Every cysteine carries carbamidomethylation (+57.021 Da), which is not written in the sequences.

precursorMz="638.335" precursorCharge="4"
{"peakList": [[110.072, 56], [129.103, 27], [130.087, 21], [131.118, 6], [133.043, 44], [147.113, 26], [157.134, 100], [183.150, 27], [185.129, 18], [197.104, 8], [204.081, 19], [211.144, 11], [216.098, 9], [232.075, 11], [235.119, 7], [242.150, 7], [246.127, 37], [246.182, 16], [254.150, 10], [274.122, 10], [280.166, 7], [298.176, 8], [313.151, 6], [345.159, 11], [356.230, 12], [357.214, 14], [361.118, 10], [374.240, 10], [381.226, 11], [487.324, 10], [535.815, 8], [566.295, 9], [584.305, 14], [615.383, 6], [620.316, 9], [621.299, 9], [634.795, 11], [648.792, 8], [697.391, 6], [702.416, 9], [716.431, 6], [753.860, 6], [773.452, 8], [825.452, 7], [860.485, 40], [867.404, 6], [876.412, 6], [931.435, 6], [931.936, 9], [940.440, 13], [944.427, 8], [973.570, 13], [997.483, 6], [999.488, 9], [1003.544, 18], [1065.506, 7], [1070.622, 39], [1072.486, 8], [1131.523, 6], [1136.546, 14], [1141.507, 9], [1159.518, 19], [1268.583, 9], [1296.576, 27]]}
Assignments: {"110.072": "Imm-H", "129.103": "y1-H2O", "130.087": "y1-NH3", "133.043": "Imm-C(cam)", "147.113": "y1", "157.134": "a2", "183.150": "PL-CO internal", "185.129": "b2", "204.081": "CA-CO internal", "211.144": "PL internal", "216.098": "QS internal", "232.075": "CA internal", "235.119": "HP internal", "242.150": "LQ internal", "246.127": "LC-CO internal", "246.182": "y2", "274.122": "LC internal", "280.166": "PLS-H2O internal", "298.176": "PLS internal", "345.159": "b3", "356.230": "y3-H2O", "357.214": "y3-NH3", "361.118": "CAE internal", "374.240": "y3", "487.324": "y4", "535.815": "y10²⁺", "584.305": "PLSASQ internal", "615.383": "y5", "702.416": "y6", "773.452": "y7", "860.485": "y8", "973.570": "y9", "1003.544": "y18²⁺", "1070.622": "y10"}
Best candidate: ALCAEADRLQQSHPLSASQIQVK [99%]
Formula: C107H180N34O36S | Monoisotopic mass: 2549.3020 Da | Share of listed intensity explained: 71% | Backbone bonds with an ion: 13 of 22 | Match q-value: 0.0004 | Taxon: Mus musculus | Order not fixed by the main ion series: A1-L2, A4-E5, A6-H13

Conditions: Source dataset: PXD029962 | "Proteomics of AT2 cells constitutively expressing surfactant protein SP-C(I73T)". The sample was prepared from Mus musculus. Conditions of this sample: strain: C57BL/6J; material: isolated lung alveolar type 2 cells; genotype: wild type (WT/CreERT). Proteins were digested with trypsin. Instrument used: Q Exactive HF. Fragmentation used: HCD.